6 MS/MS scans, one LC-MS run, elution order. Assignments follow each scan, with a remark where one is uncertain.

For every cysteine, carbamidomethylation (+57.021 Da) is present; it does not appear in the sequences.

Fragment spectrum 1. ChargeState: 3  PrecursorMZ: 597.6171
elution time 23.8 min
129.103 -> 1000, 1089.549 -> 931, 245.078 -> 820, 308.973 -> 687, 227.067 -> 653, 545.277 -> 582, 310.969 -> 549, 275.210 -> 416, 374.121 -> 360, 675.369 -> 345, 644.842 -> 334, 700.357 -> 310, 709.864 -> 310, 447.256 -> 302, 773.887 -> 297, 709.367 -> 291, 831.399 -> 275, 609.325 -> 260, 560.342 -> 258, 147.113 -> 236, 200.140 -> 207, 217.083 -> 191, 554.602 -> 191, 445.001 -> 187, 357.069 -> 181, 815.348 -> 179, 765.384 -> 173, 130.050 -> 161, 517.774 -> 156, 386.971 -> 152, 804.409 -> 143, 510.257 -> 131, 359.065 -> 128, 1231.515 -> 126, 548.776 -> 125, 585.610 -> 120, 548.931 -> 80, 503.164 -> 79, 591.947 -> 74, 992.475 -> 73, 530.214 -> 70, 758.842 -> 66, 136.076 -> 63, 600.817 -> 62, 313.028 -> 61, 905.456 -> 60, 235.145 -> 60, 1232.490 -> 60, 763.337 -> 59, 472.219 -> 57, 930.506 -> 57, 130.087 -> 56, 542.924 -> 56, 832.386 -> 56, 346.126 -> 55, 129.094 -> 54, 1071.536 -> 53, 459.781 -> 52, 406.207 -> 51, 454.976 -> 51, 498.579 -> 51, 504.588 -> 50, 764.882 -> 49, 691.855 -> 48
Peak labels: {"147.113": "y1", "275.210": "y2", "447.256": "y4", "560.342": "y5", "675.369": "y6", "804.409": "y7", "905.456": "y8", "992.475": "y9", "1089.549": "y10", "545.277": "y10^2", "609.325": "y11^2", "644.842": "y12^2", "709.367": "y13^2", "1231.515": "b11", "129.103": "y1-H2O", "130.087": "y1-NH3", "1071.536": "y10-H2O", "600.817": "y11-NH3^2", "700.357": "y13-H2O^2", "764.882": "y14-NH3^2", "591.947": "p-NH3^3", "346.126": "int TED", "530.214": "int PSTED", "709.864": "y13^2 13C"}
Match: (carb)-SDQEAKPSTEDLGDKK 0.90
Modifications: carbamylation on the N-terminus; From protein: Small ubiquitin-related modifier 1 (SUMO1, P63165)

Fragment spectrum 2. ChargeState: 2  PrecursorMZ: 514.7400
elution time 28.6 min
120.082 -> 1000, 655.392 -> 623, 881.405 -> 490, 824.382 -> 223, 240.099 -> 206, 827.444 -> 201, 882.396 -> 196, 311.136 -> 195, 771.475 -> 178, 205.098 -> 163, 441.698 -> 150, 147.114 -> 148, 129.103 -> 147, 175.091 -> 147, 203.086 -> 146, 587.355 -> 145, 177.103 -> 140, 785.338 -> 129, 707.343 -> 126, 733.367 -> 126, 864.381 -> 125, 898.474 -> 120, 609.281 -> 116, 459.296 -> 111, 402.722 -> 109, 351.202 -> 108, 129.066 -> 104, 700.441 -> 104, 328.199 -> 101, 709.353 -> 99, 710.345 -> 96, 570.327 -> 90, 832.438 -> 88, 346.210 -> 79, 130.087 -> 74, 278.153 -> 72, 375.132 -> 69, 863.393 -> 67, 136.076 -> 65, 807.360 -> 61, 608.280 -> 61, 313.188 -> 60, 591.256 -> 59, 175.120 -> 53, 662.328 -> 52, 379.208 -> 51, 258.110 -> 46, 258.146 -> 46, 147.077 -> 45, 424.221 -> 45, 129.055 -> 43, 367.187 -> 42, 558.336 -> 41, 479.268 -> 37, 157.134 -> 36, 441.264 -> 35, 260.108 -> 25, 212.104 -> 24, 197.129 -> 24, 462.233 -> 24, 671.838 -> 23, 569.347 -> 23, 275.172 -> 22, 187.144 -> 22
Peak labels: {"147.114": "y1", "351.202": "y3", "710.345": "y6", "824.382": "y7", "881.405": "y8", "205.098": "b2", "129.103": "y1-H2O", "130.087": "y1-NH3", "462.233": "y4-H2O", "807.360": "y7-NH3", "863.393": "y8-H2O", "864.381": "y8-NH3", "177.103": "a2", "120.082": "imm. F"}
Match: FGNTEQ(deam)GFK 0.55; FGN(deam)TEQGFK 0.40
The site of the modification is ambiguous.
From protein: E3 SUMO-protein ligase RanBP2 (RANBP2, P49792)

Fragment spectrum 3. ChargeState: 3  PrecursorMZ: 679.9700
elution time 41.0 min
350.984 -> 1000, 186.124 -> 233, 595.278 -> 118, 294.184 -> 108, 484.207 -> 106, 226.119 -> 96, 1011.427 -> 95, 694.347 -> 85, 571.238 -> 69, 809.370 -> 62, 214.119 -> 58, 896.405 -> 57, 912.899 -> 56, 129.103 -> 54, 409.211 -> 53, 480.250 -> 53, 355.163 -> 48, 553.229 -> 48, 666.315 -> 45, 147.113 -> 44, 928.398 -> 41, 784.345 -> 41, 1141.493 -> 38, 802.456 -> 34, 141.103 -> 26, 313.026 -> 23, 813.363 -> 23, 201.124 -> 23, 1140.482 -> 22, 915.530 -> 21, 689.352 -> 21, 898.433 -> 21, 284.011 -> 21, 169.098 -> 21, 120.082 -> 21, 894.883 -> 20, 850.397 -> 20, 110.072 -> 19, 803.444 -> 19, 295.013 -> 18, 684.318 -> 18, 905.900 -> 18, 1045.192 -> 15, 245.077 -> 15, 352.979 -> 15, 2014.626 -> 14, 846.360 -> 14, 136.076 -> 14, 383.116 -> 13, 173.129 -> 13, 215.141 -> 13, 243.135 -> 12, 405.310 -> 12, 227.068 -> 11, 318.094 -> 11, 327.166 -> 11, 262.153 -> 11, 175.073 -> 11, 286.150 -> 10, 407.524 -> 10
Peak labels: {"147.113": "y1", "294.184": "y2", "409.211": "y3", "480.250": "y4", "595.278": "y5", "694.347": "y6", "809.370": "y7", "896.405": "y8", "1011.427": "y9", "1140.482": "y10", "912.899": "y16^2", "214.119": "b2", "898.433": "b8", "129.103": "y1-H2O", "186.124": "a2", "318.094": "int DSD", "120.082": "imm. F"}
Match: NVPQ(deam)EESLEDSDVDADFK 0.80; NVPQEESLEDSDVDADFK with an M+1 precursor 0.15
A deamidated peptide is hard to tell from a heavier isotope of the unmodified one.
From protein: Importin subunit alpha-4 (KPNA3, O00505)

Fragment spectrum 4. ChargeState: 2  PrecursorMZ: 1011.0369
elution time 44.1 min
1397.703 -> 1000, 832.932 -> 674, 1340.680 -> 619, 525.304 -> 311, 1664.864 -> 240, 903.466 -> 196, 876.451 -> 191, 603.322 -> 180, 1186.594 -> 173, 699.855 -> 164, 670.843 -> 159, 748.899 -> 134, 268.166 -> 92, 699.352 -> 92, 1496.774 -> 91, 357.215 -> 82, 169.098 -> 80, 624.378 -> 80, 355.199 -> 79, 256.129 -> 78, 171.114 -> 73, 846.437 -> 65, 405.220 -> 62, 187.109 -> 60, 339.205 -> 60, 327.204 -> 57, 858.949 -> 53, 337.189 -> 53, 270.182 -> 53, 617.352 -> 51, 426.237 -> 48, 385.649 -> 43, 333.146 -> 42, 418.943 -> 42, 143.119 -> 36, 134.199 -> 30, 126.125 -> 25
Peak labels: {"603.322": "y7", "846.437": "y10", "903.466": "y11", "1186.594": "y13", "1340.680": "y15", "670.843": "y15^2", "1397.703": "y16", "699.352": "y16^2", "1496.774": "y17", "1664.864": "y19", "832.932": "y19^2", "876.451": "y20^2", "171.114": "b2", "270.182": "b3", "357.215": "b4", "525.304": "b6", "624.378": "b7", "339.205": "b4-H2O", "143.119": "a2", "169.098": "int PA", "187.109": "int VS", "256.129": "int SPA", "268.166": "int PAV", "355.199": "int AVSP"}
Match: VAVSPAVGPGPWGSGVGGGGTVR 0.90
Modifications: none; From protein: Nuclear envelope integral membrane protein 1 (NEMP1, O14524)

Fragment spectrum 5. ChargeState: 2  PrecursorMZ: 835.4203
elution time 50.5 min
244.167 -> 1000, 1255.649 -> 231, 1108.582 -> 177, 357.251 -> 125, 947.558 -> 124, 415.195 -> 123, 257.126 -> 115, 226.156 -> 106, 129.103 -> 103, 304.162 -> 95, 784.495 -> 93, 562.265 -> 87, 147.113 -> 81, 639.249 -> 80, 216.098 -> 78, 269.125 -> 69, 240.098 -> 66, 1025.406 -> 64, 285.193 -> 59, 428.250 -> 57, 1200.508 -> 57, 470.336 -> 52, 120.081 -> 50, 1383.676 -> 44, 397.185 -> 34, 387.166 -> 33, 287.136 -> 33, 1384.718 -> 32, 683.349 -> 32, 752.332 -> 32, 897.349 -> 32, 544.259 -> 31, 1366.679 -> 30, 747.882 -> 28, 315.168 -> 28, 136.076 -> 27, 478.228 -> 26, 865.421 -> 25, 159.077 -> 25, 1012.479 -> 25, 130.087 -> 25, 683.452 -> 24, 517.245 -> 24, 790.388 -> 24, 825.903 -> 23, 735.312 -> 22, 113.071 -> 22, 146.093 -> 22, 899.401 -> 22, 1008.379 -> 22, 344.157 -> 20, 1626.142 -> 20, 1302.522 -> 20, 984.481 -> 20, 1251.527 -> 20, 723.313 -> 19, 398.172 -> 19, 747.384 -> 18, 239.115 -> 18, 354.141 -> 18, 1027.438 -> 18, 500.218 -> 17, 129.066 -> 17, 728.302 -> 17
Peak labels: {"147.113": "y1", "244.167": "y2", "357.251": "y3", "470.336": "y4", "1108.582": "y9", "1255.649": "y10", "159.077": "b2", "287.136": "b3", "415.195": "b4", "562.265": "b5", "1200.508": "b10", "129.103": "y1-H2O", "130.087": "y1-NH3", "226.156": "y2-H2O", "1366.679": "y11-NH3", "683.349": "y11-H2O^2", "747.384": "y12-H2O^2", "269.125": "b3-H2O", "397.185": "b4-H2O", "398.172": "b4-NH3", "544.259": "b5-H2O", "216.098": "int SQ", "257.126": "int QQ", "344.157": "int SQQ", "120.081": "imm. F", "136.076": "imm. Y", "747.882": "y12-H2O^2 13C"}
Match: ASQQFCYTN(deam)VLIPK 0.99
Modifications: deamidation on N9; From protein: Nuclear envelope integral membrane protein 1 (NEMP1, O14524)

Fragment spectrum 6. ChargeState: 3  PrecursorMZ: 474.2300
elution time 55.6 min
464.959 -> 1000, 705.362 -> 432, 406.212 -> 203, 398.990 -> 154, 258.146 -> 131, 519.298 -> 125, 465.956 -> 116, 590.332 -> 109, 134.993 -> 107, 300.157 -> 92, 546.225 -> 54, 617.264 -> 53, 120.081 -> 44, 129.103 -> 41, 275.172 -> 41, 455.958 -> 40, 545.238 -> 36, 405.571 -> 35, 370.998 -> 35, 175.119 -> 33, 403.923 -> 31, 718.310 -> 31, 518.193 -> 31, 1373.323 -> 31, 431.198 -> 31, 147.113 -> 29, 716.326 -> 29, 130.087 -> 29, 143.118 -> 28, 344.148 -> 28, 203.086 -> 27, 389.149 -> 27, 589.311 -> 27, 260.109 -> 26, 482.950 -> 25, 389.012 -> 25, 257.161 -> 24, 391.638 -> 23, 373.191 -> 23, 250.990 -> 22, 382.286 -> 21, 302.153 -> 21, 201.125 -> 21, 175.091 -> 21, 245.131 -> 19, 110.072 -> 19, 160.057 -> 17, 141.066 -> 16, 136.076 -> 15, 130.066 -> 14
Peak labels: {"147.113": "y1", "275.172": "y2", "406.212": "y3", "519.298": "y4", "590.332": "y5", "705.362": "y6", "203.086": "b2", "302.153": "b3", "431.198": "b4", "546.225": "b5", "617.264": "b6", "716.326": "b7", "129.103": "y1-H2O", "130.087": "y1-NH3", "257.161": "y2-H2O", "258.146": "y2-NH3", "175.091": "a2", "300.157": "int AVQ(deam)", "344.148": "int VQ(deam)D", "373.191": "int LMQ"}
Match: MAVQ(deam)DAVDALMQK 0.90
Modifications: deamidation on Q4; From protein: Ran GTPase-activating protein 1 (RANGAP1, P46060)

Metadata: Species: Homo sapiens. The peptides come from proteins digested with trypsin. Tandem mass spectra were obtained by HCD.